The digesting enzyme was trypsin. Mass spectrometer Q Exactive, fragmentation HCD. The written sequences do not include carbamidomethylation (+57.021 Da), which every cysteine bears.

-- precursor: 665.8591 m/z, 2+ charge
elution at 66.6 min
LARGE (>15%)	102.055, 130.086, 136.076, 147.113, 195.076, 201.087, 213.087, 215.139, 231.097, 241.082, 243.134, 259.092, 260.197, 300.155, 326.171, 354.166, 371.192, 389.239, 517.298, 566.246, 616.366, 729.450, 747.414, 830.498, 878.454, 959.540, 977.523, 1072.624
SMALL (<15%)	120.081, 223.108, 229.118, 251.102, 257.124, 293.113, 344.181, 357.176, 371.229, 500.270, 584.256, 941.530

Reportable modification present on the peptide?
No reportable modification.

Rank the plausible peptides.
EEIETLVQEIK
Probability: 99%

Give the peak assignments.
102.055 is a1+ | 130.086 is y1-NH3+ | 147.113 is y1+ | 215.139 is internal TL | 231.097 is a2+ | 241.082 is b2-H2O+ | 243.134 is internal EI | 259.092 is b2+ | 260.197 is y2+ | 344.181 is a3+ | 354.166 is b3-H2O+ | 357.176 is internal VQE | 371.192 is internal QEI | 371.229 is y3-H2O+ | 389.239 is y3+ | 500.270 is y4-NH3+ | 517.298 is y4+ | 584.256 is b5-H2O+ | 616.366 is y5+ | 729.450 is y6+ | 830.498 is y7+ | 941.530 is y8-H2O+ | 959.540 is y8+ | 1072.624 is y9+

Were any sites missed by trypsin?
Zero.

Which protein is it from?
Proteasome subunit alpha type (PLOB_00040201, A0ABN8PDK6), residues 232 to 242.

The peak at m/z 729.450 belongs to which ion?
The peak at m/z 729.450 belongs to y6+, i.e. the last 6 residues (LVQEIK), charge 1+.

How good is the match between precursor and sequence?
Calculated m/z 665.8587 implies an error of +0.7 ppm.